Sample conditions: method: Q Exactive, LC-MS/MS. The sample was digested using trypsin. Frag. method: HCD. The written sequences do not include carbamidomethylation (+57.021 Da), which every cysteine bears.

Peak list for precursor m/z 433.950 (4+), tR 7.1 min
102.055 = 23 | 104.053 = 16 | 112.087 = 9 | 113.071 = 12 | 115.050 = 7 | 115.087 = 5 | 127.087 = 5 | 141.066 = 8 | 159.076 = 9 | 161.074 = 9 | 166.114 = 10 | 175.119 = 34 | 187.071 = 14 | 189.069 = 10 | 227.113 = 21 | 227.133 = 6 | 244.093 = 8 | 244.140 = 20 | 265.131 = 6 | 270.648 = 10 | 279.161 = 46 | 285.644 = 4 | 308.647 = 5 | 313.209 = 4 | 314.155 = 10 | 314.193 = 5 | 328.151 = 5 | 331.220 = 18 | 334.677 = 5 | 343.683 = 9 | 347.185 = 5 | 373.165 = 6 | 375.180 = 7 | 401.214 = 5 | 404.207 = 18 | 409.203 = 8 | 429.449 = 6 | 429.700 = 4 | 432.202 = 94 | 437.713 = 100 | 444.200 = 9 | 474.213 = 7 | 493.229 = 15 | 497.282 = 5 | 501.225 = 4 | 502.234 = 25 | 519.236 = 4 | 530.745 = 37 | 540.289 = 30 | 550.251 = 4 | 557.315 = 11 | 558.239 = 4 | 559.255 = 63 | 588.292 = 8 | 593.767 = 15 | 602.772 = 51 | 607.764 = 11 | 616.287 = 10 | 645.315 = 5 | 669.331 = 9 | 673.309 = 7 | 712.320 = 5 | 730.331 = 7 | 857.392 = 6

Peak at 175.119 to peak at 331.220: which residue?
The gap is 156.101, which matches arginine (R), residue mass 156.101.

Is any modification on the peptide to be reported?
No reportable modification.

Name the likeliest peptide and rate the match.
SRMGPSGGEGMEPERR
Reliability: confident
Competing matches: none

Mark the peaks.
mz,ion
102.055,Imm-E
104.053,Imm-M
112.087,Imm-R-NH3
115.050,internal-GG
159.076,internal-GE-CO
161.074,internal-MG-CO
166.114,y2++
175.119,y1
187.071,internal-GE
189.069,internal-MG
227.113,b2-NH3
244.093,internal-GGE
244.140,b2
265.131,b5++
270.648,y4-NH3++
279.161,y4++
308.647,b6++
313.209,y2-H2O
314.193,y2-NH3
328.151,b7-H2O++
331.220,y2
334.677,y5-H2O++
343.683,y5++
347.185,a3
373.165,y14++++
375.180,b3
404.207,a4
409.203,y6++
429.449,prec-H2O++++
429.700,prec-H2O++++ isotope
432.202,b4
437.713,y7++
493.229,y8-H2O++
502.234,y8++
530.745,y9++
540.289,y4-NH3
550.251,y10-H2O++
557.315,y4
559.255,y10++
588.292,a6
593.767,y11-H2O++
602.772,y11++
616.287,b6
645.315,a7
669.331,y5-NH3
673.309,b7
712.320,b8-H2O
730.331,b8
857.392,y7-NH3